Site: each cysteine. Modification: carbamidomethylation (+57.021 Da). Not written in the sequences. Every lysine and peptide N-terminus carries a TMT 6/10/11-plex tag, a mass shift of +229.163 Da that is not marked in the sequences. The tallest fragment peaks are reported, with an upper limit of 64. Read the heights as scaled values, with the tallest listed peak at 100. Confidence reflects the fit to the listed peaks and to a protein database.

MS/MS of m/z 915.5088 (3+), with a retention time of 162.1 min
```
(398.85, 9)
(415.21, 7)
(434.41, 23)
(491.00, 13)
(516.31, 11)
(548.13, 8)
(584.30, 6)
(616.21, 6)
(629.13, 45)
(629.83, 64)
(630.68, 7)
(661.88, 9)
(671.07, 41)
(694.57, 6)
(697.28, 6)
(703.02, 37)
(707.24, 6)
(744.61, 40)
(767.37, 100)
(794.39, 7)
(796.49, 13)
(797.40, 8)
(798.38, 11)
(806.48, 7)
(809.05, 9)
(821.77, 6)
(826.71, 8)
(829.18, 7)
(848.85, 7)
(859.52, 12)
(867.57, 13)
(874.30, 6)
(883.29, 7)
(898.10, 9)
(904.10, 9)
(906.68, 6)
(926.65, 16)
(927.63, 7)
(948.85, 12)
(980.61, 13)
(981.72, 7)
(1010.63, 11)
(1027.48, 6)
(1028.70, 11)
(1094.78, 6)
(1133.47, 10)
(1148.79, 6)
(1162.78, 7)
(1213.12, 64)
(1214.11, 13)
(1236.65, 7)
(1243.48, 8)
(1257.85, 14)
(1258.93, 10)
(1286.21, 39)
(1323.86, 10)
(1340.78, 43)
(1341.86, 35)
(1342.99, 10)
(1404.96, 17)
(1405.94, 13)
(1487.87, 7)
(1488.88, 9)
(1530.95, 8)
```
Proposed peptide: GVPTLVAINYFPTDTPAEIELVR, probability 0.99
Precursor error: +1.7 ppm | Intensity explained: 45% | Source protein: formate--tetrahydrofolate ligase (PAPYR_5119, A0ABQ8ULD5) | Residues: 498-520 | Organism: Paratrimastix pyriformis | Measured neutral mass: 2743.505 Da | Order not fixed by the main ion series: G1-T4, L5-V6, P12-D14, A17-I19, E20-R23
Fragment matches:
```
(398.85, 9) b6++
(415.21, 7) y7++
(434.41, 23) b7++
(491.00, 13) b8++
(516.31, 11) y4
(548.13, 8) unassigned
(584.30, 6) b4
(616.21, 6) unassigned
(629.13, 45) unassigned
(629.83, 64) unassigned
(630.68, 7) unassigned
(661.88, 9) y12-H2O++
(671.07, 41) y12++
(694.57, 6) unassigned
(697.28, 6) unassigned
(703.02, 37) b11++
(707.24, 6) unassigned
(744.61, 40) y13++
(767.37, 100) unassigned
(794.39, 7) unassigned
(796.49, 13) b6
(797.40, 8) b6 isotope
(798.38, 11) unassigned
(806.48, 7) unassigned
(809.05, 9) unassigned
(821.77, 6) unassigned
(826.71, 8) unassigned
(829.18, 7) unassigned
(848.85, 7) unassigned
(859.52, 12) b14++
(867.57, 13) b7
(874.30, 6) unassigned
(883.29, 7) y15++
(898.10, 9) unassigned
(904.10, 9) unassigned
(906.68, 6) unassigned
(926.65, 16) y8
(927.63, 7) y8 isotope
(948.85, 12) unassigned
(980.61, 13) b8
(981.72, 7) b8 isotope
(1010.63, 11) y9-NH3
(1027.48, 6) y9
(1028.70, 11) unassigned
(1094.78, 6) b9
(1133.47, 10) unassigned
(1148.79, 6) unassigned
(1162.78, 7) unassigned
(1213.12, 64) unassigned
(1214.11, 13) unassigned
(1236.65, 7) unassigned
(1243.48, 8) unassigned
(1257.85, 14) b10
(1258.93, 10) b10 isotope
(1286.21, 39) unassigned
(1323.86, 10) unassigned
(1340.78, 43) y12
(1341.86, 35) y12 isotope
(1342.99, 10) unassigned
(1404.96, 17) b11
(1405.94, 13) b11 isotope
(1487.87, 7) y13
(1488.88, 9) unassigned
(1530.95, 8) unassigned
```

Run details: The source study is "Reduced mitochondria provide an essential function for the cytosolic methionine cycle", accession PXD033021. The sample under study is from Paratrimastix pyriformis. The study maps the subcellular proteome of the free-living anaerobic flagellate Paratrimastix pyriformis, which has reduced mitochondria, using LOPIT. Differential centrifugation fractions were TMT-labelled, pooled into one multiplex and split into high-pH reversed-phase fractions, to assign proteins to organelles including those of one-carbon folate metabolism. Sample conditions: material: cells; tmt channels: differential centrifugation subcellular fractions (LOPIT). Proteolysis was carried out with trypsin. Peptides were fragmented with CID and the spectra were recorded on Orbitrap Fusion. Fragment masses are of low resolution, good to about 0.5 m/z.